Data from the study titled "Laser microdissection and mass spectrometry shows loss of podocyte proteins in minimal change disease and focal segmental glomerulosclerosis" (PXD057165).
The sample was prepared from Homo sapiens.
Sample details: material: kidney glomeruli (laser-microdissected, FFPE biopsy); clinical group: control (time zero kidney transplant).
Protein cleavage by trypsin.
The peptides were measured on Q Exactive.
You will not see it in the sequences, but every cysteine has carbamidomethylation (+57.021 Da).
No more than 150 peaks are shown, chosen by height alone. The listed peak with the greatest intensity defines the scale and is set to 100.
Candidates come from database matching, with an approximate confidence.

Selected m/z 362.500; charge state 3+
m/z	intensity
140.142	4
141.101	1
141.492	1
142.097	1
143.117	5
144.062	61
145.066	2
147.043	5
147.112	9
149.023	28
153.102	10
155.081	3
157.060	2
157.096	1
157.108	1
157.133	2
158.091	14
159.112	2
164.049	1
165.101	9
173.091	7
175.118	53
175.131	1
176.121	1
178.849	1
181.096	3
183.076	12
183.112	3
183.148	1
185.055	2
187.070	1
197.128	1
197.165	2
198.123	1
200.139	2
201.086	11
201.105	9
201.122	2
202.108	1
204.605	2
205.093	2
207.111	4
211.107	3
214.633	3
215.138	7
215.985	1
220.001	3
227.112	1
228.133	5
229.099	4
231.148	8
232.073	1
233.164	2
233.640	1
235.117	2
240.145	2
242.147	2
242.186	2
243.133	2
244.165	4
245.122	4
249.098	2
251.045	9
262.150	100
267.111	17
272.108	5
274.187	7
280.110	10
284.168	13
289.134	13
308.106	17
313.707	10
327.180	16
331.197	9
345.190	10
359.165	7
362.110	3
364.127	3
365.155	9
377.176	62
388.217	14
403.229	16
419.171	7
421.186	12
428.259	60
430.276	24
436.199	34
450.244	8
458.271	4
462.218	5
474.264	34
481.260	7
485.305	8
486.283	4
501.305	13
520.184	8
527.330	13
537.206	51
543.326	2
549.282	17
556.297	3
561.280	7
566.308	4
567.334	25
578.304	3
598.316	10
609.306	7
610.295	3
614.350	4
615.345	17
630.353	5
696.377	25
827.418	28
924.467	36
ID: KCFLCDSR
Probability: 80%
Lower-ranked matches: KCFICDSR 15%
Leucine and isoleucine cannot be told apart here.
Precursor neutral mass: 1084.478 Da
What each peak is for the leading candidate: 157.108 is y(1)-H2O, 158.091 is y(1)-NH3, 175.118 is y(1), 176.121 is y(1) M+1, 245.122 is y(2)-NH3, 262.150 is y(2), 272.108 is b(2)-NH3, 289.134 is b(2), 359.165 is y(3)-H2O, 377.176 is y(3), 419.171 is b(3)-NH3, 421.186 is int. CFL, 436.199 is b(3), 520.184 is y(4)-NH3, 537.206 is y(4), 549.282 is b(4)